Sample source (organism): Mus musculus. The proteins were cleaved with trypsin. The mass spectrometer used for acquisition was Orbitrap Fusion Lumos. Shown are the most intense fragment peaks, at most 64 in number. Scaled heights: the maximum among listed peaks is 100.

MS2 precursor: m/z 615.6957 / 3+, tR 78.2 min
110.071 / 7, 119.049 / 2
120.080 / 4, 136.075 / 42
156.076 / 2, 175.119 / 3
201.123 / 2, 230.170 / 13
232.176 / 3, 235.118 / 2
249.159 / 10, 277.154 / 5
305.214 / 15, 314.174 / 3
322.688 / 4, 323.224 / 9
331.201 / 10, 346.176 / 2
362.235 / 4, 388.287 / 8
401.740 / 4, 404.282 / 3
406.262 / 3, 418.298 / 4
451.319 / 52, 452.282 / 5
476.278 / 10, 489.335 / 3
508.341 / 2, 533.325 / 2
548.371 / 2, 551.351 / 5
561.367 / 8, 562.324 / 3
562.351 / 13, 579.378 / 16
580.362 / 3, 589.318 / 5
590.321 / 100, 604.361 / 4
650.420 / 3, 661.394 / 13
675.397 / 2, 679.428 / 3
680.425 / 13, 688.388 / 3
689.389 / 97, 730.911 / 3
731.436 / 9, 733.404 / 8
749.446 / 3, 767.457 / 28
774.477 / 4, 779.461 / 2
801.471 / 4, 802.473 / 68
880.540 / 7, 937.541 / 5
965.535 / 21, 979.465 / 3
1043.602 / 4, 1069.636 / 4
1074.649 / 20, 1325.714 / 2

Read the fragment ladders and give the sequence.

The precursor has m/z 615.6957 and charge 3+, which gives a neutral mass of 1844.065 Da.

From the C-terminus, the y series, with water plus one proton (19.018) as its origin:
y1 451.319: +432.301 = K(+304.21)
y2 579.378: +128.059 = Q
y3 680.425: +101.047 = T
y4 767.457: +87.032 = S
y5 880.540: +113.083 = L/I
y6 1043.602: +163.062 = Y
The gap from the last y ion to the whole peptide (MH+) is 801.47, which corresponds to a gap that this step does not resolve

Here is the b series, read from the N-terminus and starting from a proton (1.007):
b1 362.235: +361.228 = G with the terminal +304.21
b2 476.278: +114.043 = N
b3 590.321: +114.043 = N
b4 689.389: +99.068 = V
b5 802.473: +113.084 = L/I
b6 965.535: +163.062 = Y

The matched sequence, (tmtpro)-GNNVLYISTQK(tmtpro), has a theoretical mass of 1844.065 Da. The mass differences alone cannot distinguish L from I.

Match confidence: very strong
Fragment assignments: 590.321 = b3; 689.389 = b4; 802.473 = b5; 451.319 = y1; 136.075 = Y immonium; 767.457 = y4; 965.535 = b6; 579.378 = y2; 305.214 = whole tag; 680.425 = y3; 661.394 = a4; 562.351 = y2-NH3; 476.278 = b2; 249.159 = internal LY-CO; 561.367 = y2-H2O; 880.540 = y5; 937.541 = a6; 277.154 = internal LY; 362.235 = b1; 774.477 = a5; 1043.602 = y6; 562.324 = a3; 749.446 = y4-H2O; 201.123 = internal IS